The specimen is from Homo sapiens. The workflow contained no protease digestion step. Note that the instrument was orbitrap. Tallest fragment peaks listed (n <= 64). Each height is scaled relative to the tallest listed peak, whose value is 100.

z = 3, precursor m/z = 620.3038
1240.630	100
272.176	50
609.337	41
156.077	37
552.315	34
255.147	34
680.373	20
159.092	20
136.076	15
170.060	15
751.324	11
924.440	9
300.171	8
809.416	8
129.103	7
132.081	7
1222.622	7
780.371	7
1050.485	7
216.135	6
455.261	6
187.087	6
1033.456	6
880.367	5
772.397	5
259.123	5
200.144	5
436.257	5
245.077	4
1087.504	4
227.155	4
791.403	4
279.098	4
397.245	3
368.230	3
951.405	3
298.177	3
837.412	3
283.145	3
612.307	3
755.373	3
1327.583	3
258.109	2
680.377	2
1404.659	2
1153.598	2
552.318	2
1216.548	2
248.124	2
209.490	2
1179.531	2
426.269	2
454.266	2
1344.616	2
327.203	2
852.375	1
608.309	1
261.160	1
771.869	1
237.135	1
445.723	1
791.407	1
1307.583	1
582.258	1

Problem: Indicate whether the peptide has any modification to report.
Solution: No, there is none to report.

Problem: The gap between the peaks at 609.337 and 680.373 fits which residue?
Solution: A gap of 71.036 fits alanine (A), residue mass 71.037.

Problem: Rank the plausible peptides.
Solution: WISKQEYDEAGPSIVH
Estimated probability: 0.99

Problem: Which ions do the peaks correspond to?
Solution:
156.077: y1
255.147: y2
368.230: y3
455.261: y4
552.315: y5
609.337: y6
680.373: y7
809.416: y8
924.440: y9
1087.504: y10
1216.548: y11
1344.616: y12
780.371: y14++
300.171: b2
772.397: b6
1050.485: b8
1179.531: b9
1307.583: b11
237.135: y2-H2O
791.403: y8-H2O
1327.583: y12-NH3
755.373: b6-NH3
1033.456: b8-NH3
272.176: a2
216.135: internal SK
245.077: internal DE
258.109: internal QE
279.098: internal YD
298.177: internal PSI
397.245: internal PSIV
136.076: immonium Y
159.092: immonium W

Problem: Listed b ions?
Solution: b2, b6, b8, b9 and b11.